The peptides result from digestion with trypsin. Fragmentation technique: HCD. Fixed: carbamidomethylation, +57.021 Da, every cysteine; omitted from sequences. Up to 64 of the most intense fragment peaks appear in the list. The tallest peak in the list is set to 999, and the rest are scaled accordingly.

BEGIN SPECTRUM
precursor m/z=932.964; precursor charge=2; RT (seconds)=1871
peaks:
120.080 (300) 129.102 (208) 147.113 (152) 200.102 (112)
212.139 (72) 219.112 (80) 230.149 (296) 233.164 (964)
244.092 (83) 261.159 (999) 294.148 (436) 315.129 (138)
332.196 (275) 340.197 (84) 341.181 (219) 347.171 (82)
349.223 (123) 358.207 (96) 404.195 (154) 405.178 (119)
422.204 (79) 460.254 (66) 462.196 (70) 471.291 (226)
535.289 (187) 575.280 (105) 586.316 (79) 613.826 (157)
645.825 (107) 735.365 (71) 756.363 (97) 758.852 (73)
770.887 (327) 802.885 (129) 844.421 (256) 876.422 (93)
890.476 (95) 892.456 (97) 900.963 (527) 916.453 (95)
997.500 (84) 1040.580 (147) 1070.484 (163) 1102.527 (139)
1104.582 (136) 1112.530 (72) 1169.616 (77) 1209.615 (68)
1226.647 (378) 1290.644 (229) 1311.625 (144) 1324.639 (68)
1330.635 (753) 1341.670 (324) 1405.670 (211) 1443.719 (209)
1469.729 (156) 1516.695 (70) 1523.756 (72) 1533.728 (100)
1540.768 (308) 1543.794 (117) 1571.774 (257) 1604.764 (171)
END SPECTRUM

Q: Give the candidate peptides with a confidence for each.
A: IFAQDGEGQRIDIQM(+15.99)K
Match probability: 0.99
Could also be: n/a

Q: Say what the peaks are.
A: {"147.113": "y1", "294.148": "y2", "422.204": "y3", "535.289": "y4", "1104.582": "y9", "1290.644": "y11", "645.825": "y11²⁺", "1405.670": "y12", "1533.728": "y13", "1604.764": "y14", "802.885": "y14²⁺", "876.422": "y15²⁺", "261.159": "b2", "332.196": "b3", "460.254": "b4", "575.280": "b5", "1102.527": "b10", "1330.635": "b12", "1443.719": "b13", "1571.774": "b14", "129.102": "y1-H2O", "230.149": "y2-CH4SO", "358.207": "y3-CH4SO", "404.195": "y3-H2O", "405.178": "y3-NH3", "471.291": "y4-CH4SO", "586.316": "y5-CH4SO", "1040.580": "y9-CH4SO", "1226.647": "y11-CH4SO", "613.826": "y11-CH4SO²⁺", "1341.670": "y12-CH4SO", "1469.729": "y13-CH4SO", "1516.695": "y13-NH3", "758.852": "y13-NH3²⁺", "1540.768": "y14-CH4SO", "770.887": "y14-CH4SO²⁺", "844.421": "y15-CH4SO²⁺", "233.164": "a2", "900.963": "prec-CH4SO²⁺", "200.102": "AQ internal", "219.112": "FA internal", "244.092": "QD internal", "315.129": "AQD internal", "347.171": "FAQ internal", "462.196": "FAQD internal", "120.080": "imm F"}